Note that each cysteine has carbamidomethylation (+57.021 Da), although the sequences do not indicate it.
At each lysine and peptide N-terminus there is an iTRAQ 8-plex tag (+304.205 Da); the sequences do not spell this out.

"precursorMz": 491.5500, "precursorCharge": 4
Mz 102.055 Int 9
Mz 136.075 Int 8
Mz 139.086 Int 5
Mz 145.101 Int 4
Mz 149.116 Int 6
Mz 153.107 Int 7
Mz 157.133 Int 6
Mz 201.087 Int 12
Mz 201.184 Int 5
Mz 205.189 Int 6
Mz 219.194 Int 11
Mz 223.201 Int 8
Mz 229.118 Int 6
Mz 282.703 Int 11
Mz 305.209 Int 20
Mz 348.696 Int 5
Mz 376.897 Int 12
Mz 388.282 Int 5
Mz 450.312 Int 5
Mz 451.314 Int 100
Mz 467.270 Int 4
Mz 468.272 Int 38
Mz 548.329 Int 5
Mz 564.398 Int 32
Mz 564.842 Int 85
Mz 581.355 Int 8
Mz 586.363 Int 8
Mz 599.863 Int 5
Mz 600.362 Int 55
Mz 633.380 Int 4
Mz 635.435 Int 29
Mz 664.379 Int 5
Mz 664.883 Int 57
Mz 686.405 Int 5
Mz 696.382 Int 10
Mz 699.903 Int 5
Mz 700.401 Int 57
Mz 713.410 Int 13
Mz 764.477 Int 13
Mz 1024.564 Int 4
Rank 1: YLDKAEAIK
Conf.: high
Formula: C69[13C]21H151N20[15N]3O24
Explained intensity: 81%
Cleavages seen: 8 of 8
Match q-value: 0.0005
Protein match: inorganic diphosphatase (PTTT1_LOCUS15833, A0A8J9S6N0)
Location: 156-164
Species: Phaeodactylum tricornutum
Precursor neutral mass: 1962.171 Da
Order taken from the database: none
What each peak is:
102.055,immonium E
136.075,immonium Y
201.087,int. AE
229.118,int. LD
282.703,y_2++
305.209,intact tag
451.314,y_1+
468.272,b_1+
548.329,int. DK
564.398,y_2+
564.842,b_4++
581.355,b_2+
600.362,b_5++
633.380,int. KAE
635.435,y_3+
664.883,b_6++
696.382,b_3+
700.401,b_7++
764.477,y_4+

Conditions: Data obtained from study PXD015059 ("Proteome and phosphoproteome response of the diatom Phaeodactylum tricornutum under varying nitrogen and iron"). Sampled organism(s): Phaeodactylum tricornutum. Recorded for this sample: material: cells. The enzyme used for digestion was trypsin. The data come from LTQ Orbitrap Velos.